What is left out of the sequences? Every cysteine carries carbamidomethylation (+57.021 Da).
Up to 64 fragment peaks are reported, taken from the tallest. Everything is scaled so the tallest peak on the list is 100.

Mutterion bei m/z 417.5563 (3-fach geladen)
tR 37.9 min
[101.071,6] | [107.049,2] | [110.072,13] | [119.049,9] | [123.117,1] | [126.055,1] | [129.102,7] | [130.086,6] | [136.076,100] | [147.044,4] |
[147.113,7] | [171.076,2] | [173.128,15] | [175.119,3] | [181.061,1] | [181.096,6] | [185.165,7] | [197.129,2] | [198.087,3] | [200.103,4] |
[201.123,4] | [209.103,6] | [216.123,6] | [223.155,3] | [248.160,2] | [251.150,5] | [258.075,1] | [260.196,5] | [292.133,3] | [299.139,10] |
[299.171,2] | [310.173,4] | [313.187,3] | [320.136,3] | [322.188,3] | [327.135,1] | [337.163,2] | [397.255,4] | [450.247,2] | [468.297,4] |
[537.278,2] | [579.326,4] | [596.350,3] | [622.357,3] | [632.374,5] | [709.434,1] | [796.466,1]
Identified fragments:
* 147.113 = y1 +K
* 260.196 = y2 +L
* 397.255 = y3 +H
* 468.297 = y4 +A
* 596.350 = y5 +Q
* 709.434 = y6 +L
* 796.466 = y7 +S
* 327.135 = b2 +YY
* 129.102 = y1-H2O
* 130.086 = y1-NH3
* 579.326 = y5-NH3
* 299.139 = a2
* 173.128 = int(SL-CO)
* 200.103 = int(QA)
* 201.123 = int(SL)
* 209.103 = int(AH)
* 223.155 = int(HL-CO)
* 251.150 = int(HL)
* 313.187 = int(LQA)
* 322.188 = int(AHL)
* 337.163 = int(QAH)
* 450.247 = int(LQAH)
* 101.071 = immonium Q
* 110.072 = immonium H
* 136.076 = immonium Y
Top candidate: YYQSLQAHLK
Assignment confidence: 99%
PTMs: none; Theoretical neutral mass: 1249.6455 Da; Bond coverage: 8 of 9; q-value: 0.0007

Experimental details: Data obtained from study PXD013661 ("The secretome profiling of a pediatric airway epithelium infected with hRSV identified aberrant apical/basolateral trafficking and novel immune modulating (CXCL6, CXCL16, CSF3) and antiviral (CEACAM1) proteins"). The sample originates from Homo sapiens. TCA/acetone precipitation, RapiGest, reduction/alkylation, trypsin digestion, C18 stage-tip desalting; nanoLC (C18, 90 min gradient) on Q Exactive, data-dependent HCD, label-free. Experimental condition: material: well-differentiated pediatric bronchial epithelial cell culture secretome; time: 96 hours post-infection. Protease used: trypsin. MS/MS on Q Exactive, fragmentation by HCD.